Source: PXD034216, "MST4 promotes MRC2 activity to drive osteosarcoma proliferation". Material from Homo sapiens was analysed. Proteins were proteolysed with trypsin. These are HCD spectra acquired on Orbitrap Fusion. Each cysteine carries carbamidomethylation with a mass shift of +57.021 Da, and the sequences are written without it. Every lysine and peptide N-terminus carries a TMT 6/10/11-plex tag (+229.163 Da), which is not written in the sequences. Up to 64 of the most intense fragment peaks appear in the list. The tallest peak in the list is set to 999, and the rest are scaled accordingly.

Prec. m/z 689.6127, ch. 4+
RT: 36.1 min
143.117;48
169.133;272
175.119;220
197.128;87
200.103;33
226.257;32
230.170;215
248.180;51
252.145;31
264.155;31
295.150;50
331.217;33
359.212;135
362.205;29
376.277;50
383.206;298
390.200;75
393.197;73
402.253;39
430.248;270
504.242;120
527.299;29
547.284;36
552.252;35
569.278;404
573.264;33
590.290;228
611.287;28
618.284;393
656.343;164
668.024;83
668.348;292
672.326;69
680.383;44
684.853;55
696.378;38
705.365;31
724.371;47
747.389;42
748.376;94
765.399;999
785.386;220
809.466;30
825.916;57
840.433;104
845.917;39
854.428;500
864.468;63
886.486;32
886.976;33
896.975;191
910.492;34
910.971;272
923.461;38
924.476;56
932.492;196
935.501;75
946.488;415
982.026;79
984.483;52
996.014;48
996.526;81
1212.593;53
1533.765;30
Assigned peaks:
175.119 → y1 +R
569.278 → y5
668.348 → y6 +V
765.399 → y7 +P
383.206 → y7++
864.468 → y8 +V
935.501 → y9 +A
886.486 → y17++
359.212 → b1 +E
430.248 → b2 +A
527.299 → b3 +P
656.343 → b4 +E
785.386 → b5 +E
984.483 → b7 +AQ
1212.593 → b9 +LD
684.853 → b10++ +R
825.916 → b13++ +PGQ
854.428 → b14++ +G
910.971 → b15++ +I
946.488 → b16++ +A
996.014 → b17++ +V
295.150 → y2-NH3
552.252 → y5-NH3
747.389 → y7-H2O
748.376 → y7-NH3
724.371 → b11-H2O++
845.917 → b14-NH3++
331.217 → a1
402.253 → a2
169.133 → internal-VP-CO
197.128 → internal-VP
200.103 → internal-AQ
230.170 → cleaved tag
Suggested sequence: EAPEEAQLDRPGQGIAVPVGEAHR, very high, 99%
Modified residues: only the fixed ones
Molecular formula: C115[13C]4H192N35[15N]O39
Calculated monoisotopic mass: 2754.4252 Da
Precursor error: -1.3 ppm
Explained intensity: 70%
Bond coverage: 16 of 23
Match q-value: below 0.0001
Order not shown by the fragments: A6-Q7, L8-D9, P11-Q13, G20-H23